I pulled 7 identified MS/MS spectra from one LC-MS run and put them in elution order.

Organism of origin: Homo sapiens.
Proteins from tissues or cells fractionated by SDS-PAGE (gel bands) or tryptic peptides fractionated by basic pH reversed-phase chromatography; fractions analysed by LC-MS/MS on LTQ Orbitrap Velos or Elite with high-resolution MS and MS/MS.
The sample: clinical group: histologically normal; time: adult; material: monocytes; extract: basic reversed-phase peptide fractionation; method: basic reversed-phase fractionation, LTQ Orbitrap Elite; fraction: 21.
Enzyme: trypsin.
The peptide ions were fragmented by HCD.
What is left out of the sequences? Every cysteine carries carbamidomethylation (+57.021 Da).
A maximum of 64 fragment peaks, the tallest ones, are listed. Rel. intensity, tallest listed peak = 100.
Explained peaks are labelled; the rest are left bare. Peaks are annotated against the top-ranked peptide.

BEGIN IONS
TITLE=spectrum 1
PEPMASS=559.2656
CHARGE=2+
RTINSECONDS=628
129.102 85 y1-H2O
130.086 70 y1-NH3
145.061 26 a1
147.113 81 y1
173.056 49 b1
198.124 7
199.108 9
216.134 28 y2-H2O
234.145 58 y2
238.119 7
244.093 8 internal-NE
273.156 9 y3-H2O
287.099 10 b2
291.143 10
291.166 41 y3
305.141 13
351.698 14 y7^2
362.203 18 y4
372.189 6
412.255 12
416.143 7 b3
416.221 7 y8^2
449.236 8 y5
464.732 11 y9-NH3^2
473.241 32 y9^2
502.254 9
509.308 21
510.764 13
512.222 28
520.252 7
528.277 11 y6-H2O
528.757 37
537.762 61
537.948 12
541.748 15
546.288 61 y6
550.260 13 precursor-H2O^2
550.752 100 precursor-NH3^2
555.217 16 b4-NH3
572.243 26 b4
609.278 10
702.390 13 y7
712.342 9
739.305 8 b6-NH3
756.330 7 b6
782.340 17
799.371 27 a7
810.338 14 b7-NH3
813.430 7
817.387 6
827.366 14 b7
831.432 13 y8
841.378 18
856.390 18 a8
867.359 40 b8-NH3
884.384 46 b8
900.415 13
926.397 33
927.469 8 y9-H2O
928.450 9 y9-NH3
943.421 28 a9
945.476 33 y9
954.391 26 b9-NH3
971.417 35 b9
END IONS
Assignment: (+43.01)-ENERPSAGSK - very strong, 99%
Measured neutral mass: 1116.517 Da

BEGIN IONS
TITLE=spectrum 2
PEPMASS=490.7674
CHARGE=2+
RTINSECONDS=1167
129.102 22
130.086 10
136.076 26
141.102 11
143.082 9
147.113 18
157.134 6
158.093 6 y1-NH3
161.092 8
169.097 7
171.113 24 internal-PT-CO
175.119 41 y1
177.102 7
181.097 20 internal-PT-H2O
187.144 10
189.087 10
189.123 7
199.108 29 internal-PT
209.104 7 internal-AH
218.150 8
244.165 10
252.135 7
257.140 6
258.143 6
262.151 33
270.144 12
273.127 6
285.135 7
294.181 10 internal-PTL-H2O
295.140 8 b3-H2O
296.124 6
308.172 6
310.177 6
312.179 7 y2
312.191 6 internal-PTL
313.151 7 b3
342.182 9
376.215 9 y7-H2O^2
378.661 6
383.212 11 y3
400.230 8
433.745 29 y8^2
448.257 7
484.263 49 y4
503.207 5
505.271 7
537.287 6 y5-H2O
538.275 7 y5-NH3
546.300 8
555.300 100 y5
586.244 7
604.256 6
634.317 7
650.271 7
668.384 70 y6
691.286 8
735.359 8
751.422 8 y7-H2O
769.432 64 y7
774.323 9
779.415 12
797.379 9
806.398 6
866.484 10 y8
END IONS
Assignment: (+43.01)-APTLATAHR - very strong, 99%
Measured neutral mass: 979.520 Da

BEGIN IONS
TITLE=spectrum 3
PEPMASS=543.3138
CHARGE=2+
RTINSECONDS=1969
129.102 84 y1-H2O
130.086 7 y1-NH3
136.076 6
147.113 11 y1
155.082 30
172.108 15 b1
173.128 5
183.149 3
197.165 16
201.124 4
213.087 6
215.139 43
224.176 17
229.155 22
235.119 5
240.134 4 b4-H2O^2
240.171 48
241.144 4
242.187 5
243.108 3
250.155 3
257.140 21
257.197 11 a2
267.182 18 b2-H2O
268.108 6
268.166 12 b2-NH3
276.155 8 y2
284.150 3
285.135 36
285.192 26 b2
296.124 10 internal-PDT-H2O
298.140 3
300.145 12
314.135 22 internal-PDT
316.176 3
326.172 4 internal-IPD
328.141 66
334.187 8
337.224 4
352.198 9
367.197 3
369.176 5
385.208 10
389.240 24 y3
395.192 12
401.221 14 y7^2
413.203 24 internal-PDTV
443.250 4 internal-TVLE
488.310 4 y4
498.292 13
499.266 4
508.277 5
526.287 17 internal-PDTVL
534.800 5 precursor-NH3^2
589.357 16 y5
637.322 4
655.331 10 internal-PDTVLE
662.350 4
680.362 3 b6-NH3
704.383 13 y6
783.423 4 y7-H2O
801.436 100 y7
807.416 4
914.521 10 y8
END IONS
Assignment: (+43.01)-KIPDTVLEK - very strong, 99%
Measured neutral mass: 1084.613 Da

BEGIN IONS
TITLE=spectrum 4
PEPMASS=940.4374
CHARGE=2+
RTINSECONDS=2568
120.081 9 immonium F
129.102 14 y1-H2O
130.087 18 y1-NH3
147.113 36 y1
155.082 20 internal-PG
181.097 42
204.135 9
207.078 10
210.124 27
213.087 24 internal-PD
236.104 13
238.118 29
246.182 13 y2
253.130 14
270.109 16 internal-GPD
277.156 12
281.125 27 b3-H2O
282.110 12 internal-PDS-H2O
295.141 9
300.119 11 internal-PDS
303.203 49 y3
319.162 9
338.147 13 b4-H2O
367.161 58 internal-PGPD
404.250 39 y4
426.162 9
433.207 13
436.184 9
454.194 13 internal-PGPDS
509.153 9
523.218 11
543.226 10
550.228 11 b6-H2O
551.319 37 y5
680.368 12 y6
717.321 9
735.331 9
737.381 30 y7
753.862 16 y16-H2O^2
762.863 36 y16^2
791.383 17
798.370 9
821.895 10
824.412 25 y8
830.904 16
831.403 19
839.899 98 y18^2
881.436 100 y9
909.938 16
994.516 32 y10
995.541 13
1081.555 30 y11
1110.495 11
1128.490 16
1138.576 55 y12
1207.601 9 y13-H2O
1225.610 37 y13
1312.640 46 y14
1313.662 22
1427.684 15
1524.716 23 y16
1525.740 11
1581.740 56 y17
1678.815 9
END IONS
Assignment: (+43.01)-GTPGPDSSGSLGSGEFTGVK - very strong, 99%
Measured neutral mass: 1878.860 Da

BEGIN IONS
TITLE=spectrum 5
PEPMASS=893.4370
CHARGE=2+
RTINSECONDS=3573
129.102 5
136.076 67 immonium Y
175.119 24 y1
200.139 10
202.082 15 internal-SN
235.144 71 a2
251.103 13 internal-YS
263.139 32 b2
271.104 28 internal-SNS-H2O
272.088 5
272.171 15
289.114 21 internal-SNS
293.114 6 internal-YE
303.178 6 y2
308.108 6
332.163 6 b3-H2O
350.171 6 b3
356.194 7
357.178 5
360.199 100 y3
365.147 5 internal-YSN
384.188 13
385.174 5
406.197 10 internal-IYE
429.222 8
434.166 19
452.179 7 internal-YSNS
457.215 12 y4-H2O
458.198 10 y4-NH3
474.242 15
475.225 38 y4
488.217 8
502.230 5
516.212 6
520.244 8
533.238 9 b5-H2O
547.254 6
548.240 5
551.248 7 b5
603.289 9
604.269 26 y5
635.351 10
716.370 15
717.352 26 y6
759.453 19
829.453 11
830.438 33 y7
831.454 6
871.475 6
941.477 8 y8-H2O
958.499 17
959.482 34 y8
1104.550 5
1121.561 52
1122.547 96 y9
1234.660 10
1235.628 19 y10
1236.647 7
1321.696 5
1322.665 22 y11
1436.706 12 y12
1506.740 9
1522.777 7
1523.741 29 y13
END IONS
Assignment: VYSNSIYELLEN(+0.98)GQR - very strong, 99%
Measured neutral mass: 1784.859 Da

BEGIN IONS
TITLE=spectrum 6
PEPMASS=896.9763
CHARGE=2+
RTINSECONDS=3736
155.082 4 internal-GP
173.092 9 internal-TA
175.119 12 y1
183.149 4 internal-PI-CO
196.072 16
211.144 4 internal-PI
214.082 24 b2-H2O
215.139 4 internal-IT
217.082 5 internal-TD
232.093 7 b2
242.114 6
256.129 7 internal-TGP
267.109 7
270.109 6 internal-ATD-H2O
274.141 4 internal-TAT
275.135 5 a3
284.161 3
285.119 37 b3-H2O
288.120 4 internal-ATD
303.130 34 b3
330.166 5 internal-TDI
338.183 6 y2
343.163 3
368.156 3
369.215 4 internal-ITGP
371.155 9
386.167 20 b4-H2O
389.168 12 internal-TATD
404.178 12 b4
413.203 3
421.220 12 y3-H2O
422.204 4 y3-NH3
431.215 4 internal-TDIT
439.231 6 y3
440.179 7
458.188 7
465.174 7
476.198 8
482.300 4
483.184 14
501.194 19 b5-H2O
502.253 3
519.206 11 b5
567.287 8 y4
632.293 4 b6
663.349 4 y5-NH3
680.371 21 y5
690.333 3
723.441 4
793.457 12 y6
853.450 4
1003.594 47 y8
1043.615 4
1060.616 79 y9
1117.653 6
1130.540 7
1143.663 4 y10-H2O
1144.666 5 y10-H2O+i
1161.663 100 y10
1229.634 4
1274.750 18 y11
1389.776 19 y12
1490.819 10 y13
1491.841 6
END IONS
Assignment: (+43.01)-STATDITGPIILQTYR - very strong, 99%
Measured neutral mass: 1791.938 Da

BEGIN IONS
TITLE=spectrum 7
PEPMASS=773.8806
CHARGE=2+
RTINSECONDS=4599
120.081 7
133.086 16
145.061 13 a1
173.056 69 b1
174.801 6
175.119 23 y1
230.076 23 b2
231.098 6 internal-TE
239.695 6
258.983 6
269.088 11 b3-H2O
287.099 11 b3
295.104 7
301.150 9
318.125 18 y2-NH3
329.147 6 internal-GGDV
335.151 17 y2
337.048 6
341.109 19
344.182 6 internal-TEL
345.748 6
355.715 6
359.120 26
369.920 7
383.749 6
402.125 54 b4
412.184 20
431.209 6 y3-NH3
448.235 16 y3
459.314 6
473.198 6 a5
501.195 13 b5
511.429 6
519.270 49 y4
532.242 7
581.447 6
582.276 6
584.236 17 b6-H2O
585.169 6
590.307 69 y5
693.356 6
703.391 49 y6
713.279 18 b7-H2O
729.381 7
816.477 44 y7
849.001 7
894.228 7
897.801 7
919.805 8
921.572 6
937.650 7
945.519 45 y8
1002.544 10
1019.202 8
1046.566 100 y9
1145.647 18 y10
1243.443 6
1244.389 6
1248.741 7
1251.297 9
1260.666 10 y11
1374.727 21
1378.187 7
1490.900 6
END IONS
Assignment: (+43.01)-EGGDVTELLAALCR - very strong, 99%
Measured neutral mass: 1545.747 Da